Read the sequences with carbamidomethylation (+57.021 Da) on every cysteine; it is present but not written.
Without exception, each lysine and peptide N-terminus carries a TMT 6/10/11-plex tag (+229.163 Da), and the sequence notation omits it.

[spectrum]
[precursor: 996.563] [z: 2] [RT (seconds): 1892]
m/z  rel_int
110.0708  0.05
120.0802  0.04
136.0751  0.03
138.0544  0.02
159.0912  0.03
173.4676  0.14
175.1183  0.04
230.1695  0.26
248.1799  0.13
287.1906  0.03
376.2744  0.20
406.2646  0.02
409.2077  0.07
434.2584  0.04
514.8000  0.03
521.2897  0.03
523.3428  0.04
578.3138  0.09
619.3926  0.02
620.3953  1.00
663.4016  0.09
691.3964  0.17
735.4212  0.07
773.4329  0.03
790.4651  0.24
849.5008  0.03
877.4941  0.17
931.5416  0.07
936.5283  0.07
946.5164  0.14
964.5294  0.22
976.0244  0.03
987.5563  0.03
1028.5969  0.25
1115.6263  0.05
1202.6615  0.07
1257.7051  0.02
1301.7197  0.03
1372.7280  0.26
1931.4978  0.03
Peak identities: 376.2744 y1 +K, 523.3428 y2 +F, 620.3953 y3 +P, 735.4212 y4 +D, 931.5416 y6 +PV, 1028.5969 y7 +P, 514.8000 y7++, 1115.6263 y8 +S, 1202.6615 y9 +S, 1301.7197 y10 +V, 287.1906 b1 +G, 434.2584 b2 +F, 521.2897 b3 +S, 578.3138 b4 +G, 691.3964 b5 +L, 790.4651 b6 +V, 877.4941 b7 +S, 964.5294 b8 +S, 1257.7051 b11 +PPV, 1372.7280 b12 +D, 946.5164 b8-H2O, 406.2646 a2, 663.4016 a5, 849.5008 a7, 936.5283 a8, 987.5563 parent-H2O++, 409.2077 int(PPVD), 120.0802 immonium F, 230.1695 intact tag
Possible peptides:
* GFSGLVSSPPVDPFK (confident, 99%)
PTMs: only the fixed ones
Formula: C88[13C]8H148N18[15N]2O25
Calculated mass: 1991.1134 Da
Bond coverage: 13 of 14
Protein match: 3-hydroxy-3-methylglutaryl coenzyme A reductase (CTHT_0055290, G0SBZ0)
Position in protein: 519-533
Taxon: Chaetomium thermophilum
Precursor neutral mass: 1991.111 Da
Order taken from the database: P10-V11

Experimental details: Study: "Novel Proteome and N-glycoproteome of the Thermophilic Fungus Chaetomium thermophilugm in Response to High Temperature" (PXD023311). The specimen is from Thermochaetoides thermophila. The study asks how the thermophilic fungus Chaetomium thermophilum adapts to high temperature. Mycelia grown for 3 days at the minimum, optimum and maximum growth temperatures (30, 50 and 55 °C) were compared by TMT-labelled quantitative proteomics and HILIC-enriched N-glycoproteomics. Sample conditions: strain: CGMCC 3.17990; material: mycelium; medium: CCM medium; time: 3 days growth; temperature: 30, 50 and 55 °C mixed in one TMT set; fraction: 17. The enzyme used for digestion was trypsin. The instrument was Q Exactive Plus, and the fragmentation method was HCD.